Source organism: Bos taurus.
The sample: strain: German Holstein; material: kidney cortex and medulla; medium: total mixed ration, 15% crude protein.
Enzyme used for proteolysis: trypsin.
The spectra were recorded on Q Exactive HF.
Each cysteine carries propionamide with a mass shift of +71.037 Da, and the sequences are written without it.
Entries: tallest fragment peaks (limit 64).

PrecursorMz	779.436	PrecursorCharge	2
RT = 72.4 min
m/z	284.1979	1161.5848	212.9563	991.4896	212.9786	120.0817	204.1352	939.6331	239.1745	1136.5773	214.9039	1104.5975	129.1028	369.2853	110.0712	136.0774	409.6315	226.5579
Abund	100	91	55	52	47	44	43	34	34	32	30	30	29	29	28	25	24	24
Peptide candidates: {"LGLLGLSNCLAVEGK": "90%"}
Modifications: only the fixed ones
Chemical formula: C68H120N18O21S
Share of listed intensity explained: 42%
Bond coverage: 4 of 14
Explained peaks:
y2 +GK	204.1352
y9	991.4896
y11 +GL	1161.5848
b3 +LGL	284.1979
y1-H2O	129.1028